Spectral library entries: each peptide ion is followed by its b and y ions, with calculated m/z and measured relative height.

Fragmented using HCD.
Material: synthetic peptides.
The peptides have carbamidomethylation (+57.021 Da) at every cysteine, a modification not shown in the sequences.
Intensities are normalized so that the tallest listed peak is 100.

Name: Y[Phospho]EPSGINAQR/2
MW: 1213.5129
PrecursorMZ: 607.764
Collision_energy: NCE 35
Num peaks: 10
175.119 13 y1
303.178 5 y2
373.080 14 b2
374.215 10 y3
421.728 50 y8^2
488.258 36 y4
601.342 9 y5
658.363 58 y6
745.395 83 y7
842.448 100 y8

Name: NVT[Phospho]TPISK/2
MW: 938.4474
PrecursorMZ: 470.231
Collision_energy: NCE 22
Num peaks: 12
147.113 8 y1
214.119 71 b2
234.145 17 y2
347.229 1 y3
395.133 11 b3
413.210 30 y7^2
444.282 29 y4
496.180 3 b4
545.329 23 y5
706.317 4 b6
726.343 100 y6
825.412 5 y7

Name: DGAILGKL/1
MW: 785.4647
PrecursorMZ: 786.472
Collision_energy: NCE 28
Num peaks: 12
173.056 3 b2
244.093 60 b3
260.197 27 y2
317.218 62 y3
357.177 100 b4
430.302 63 y4
470.261 36 b5
527.282 19 b6
543.386 12 y5
614.424 4 y6
655.377 11 b7
671.445 20 y7